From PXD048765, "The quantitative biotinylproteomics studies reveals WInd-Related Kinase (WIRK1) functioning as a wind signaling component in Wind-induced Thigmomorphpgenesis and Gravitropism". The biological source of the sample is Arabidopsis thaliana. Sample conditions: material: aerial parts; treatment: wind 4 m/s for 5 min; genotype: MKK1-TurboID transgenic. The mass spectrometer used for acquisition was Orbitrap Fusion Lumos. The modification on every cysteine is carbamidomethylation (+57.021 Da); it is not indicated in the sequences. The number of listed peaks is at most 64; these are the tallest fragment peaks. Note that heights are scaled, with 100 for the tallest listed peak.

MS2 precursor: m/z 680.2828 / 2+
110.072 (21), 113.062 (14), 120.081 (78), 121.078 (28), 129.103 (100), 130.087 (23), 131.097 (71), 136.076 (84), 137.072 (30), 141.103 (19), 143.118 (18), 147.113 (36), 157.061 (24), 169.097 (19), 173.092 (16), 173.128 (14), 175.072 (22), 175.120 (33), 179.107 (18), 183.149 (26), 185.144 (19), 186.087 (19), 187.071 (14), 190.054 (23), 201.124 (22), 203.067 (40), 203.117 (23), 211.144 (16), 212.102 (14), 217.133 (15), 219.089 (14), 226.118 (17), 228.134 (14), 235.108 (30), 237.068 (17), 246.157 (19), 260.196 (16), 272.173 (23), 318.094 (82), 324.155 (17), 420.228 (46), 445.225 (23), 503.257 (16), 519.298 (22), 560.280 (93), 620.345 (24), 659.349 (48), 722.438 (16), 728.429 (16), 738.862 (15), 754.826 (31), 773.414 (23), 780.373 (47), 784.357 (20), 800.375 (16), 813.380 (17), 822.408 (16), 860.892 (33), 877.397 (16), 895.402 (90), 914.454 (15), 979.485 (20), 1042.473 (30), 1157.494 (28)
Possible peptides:
* SDDFDCTVCLK, 0.99
Modifications: only the fixed ones | Chemical formula: C55H86N14O22S2 | Theoretical neutral mass: 1358.5483 Da | Error: +2.1 ppm | Precursor neutral mass: 1358.551 Da | Order not fixed by the main ion series: S1-D2
What each peak is:
m/z 120.081: F immonium
m/z 129.103: y1-H2O
m/z 130.087: y1-NH3
m/z 147.113: y1
m/z 175.072: a2
m/z 203.067: b2
m/z 260.196: y2
m/z 318.094: b3
m/z 420.228: y3
m/z 519.298: y4
m/z 620.345: y5
m/z 780.373: y6
m/z 877.397: y7-H2O
m/z 895.402: y7
m/z 1042.473: y8
m/z 1157.494: y9